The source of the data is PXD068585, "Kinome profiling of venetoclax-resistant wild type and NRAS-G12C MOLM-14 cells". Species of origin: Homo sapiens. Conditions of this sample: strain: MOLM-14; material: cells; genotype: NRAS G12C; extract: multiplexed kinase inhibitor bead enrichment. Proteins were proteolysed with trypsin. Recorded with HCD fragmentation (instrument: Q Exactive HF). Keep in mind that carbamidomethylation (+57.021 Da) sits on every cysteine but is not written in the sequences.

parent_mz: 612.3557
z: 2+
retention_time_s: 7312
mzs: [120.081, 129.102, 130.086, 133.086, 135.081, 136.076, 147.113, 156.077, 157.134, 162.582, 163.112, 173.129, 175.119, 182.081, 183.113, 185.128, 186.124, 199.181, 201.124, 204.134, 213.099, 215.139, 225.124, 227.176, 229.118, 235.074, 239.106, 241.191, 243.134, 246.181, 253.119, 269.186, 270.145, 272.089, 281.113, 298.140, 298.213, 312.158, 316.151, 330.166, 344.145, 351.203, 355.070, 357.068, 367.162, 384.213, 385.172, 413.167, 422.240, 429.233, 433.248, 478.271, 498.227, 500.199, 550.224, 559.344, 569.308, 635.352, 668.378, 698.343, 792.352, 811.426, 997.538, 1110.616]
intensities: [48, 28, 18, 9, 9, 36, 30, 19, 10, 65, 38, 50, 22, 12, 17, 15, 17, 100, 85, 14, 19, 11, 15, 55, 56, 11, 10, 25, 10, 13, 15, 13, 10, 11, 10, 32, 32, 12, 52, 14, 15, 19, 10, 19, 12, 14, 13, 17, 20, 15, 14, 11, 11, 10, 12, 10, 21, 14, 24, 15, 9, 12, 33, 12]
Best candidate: ILDTLVFAFGK (confidence 99%)
Elemental formula: C60H94N12O15; Cleavages seen: 8 of 10; Source protein: Transportin-2 (TNPO2, O14787); Organism: Homo sapiens; Termini: one end was not made by the enzyme; Stretches of unproven order: D3-L5
Interpreted peaks: 199.181 is a(2), 227.176 is b(2), 120.081 is immonium F, 997.538 is y(9), 147.113 is y(1), 129.102 is y(1)-H2O, 668.378 is y(6), 569.308 is y(5), 422.240 is y(4), 351.203 is y(3), 130.086 is y(1)-NH3, 186.124 is y(2)-H2O, 429.233 is internal-DTLV, 204.134 is y(2), 433.248 is y(8)-NH3++, 330.166 is internal-LDT, 1110.616 is y(10), 312.158 is internal-LDT-H2O